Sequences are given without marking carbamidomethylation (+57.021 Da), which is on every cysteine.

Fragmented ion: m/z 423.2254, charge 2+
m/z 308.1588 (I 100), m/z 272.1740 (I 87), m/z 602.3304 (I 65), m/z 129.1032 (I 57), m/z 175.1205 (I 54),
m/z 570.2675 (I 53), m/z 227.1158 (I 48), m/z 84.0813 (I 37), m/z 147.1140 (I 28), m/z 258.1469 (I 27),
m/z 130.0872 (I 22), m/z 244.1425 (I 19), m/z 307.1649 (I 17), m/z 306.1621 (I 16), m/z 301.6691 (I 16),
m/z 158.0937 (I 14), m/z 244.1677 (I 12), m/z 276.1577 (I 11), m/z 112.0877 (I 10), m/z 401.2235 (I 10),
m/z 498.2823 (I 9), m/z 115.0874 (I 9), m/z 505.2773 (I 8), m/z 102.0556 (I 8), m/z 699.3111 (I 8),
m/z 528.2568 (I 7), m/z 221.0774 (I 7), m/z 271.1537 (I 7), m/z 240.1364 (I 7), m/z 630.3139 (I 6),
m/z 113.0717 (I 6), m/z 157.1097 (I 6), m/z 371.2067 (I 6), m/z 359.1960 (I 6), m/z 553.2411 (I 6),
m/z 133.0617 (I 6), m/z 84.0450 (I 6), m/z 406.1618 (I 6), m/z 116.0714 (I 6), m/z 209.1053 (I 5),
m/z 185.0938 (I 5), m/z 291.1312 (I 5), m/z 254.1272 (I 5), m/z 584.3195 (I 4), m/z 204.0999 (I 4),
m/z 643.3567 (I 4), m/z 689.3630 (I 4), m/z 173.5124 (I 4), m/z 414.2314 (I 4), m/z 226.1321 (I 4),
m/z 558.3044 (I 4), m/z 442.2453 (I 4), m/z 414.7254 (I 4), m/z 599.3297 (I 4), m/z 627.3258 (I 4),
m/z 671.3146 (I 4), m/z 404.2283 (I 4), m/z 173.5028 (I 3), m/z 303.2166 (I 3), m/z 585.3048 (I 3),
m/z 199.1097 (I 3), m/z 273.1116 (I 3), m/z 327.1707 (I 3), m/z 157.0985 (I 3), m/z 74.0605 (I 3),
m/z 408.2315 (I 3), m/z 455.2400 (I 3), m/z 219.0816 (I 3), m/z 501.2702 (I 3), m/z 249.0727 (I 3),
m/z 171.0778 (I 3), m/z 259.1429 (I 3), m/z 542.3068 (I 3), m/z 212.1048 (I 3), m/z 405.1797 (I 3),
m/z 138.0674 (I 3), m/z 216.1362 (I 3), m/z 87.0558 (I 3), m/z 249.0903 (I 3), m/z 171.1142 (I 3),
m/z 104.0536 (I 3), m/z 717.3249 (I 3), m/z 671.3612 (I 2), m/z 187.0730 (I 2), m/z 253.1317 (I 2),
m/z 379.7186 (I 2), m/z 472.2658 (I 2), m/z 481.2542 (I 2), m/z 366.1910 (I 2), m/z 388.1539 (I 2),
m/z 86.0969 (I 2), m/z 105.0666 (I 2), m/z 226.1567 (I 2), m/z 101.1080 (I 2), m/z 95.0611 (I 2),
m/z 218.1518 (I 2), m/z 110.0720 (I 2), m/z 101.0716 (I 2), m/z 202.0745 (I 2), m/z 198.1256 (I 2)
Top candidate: SKEGAEPK, very likely
PTMs: none | Formula: C35H60N10O14 | Order taken from the database: S1-K2, G4-E6
Labelled peaks:
y1 147.11
y2 244.17
y5 501.27
y6 630.31
b2 216.14
y1-H2O 129.10
y1-NH3 130.09
y2-H2O 226.16
b2-H2O 198.13
b2-NH3 199.11
b3-H2O 327.17
E-H2O immonium 84.05
K-NH3 immonium 84.08
K immonium 101.11
E immonium 102.06
Likely co-fragmented peptide: SRPTQTR, charge 2, m/z 423.24; its peaks: y1 175.12, b2 244.14, y3 404.23, b4 442.25, y4 505.28, y5 602.33

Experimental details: Organism: Saccharomyces cerevisiae. Digestion of the proteins employed trypsin. The spectra were recorded with HCD fragmentation.